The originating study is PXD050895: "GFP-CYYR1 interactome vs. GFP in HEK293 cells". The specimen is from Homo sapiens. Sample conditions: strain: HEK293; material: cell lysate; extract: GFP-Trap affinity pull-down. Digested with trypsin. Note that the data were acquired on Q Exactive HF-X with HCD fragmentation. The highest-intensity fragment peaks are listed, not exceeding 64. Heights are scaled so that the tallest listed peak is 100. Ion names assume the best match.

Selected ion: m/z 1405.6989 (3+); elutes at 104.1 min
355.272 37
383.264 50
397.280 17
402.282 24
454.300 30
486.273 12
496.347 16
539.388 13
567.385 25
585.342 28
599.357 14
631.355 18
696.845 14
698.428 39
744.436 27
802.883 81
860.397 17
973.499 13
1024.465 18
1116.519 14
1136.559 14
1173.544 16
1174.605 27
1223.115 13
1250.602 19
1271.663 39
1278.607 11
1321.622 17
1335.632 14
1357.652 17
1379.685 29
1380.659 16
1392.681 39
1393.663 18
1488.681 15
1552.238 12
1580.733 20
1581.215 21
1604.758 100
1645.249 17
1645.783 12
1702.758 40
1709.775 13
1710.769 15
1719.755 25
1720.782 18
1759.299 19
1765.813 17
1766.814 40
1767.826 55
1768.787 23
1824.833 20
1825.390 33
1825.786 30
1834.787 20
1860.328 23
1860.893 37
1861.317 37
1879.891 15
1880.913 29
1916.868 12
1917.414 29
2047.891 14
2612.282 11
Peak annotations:
  355.272 a_4
  383.264 b_4
  397.280 internal LGIL
  402.282 y_3
  496.347 b_5
  539.388 a_6
  567.385 b_6
  631.355 y_5
  696.845 y_12++
  698.428 b_7
  744.436 y_6
  802.883 y_14++
  860.397 y_15++
  973.499 y_8
  1024.465 y_18++
  1116.519 y_20++
  1136.559 y_9
  1250.602 y_10
  1321.622 y_11
  1379.685 y_24++
  1392.681 y_12
  1552.238 y_27++
  1580.733 y_28++
  1604.758 y_14
  1645.249 y_29++
  1702.758 y_15-NH3
  1719.755 y_15
  1759.299 y_31++
  1824.833 y_32++
  1834.787 y_16
  1916.868 y_17-NH3
  2047.891 y_18
Likeliest peptide: VLGILAMIDEGETDWKVIAINVDDPDAANYNDINDVKR [almost certain]
PTMs: none
Calculated mass: 4214.0842 Da
Precursor mass error: -2.2 ppm
Matched intensity: 54%
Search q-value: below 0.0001
From protein: Inorganic pyrophosphatase (PPA1, Q15181)
Neutral mass: 4214.075 Da
Order not shown by the fragments: V1-I4, I8-D9, E12-D14, W15-I18, A19-I20, N21-V22, P25-D26, N31-D32, N34-D35, V36-R38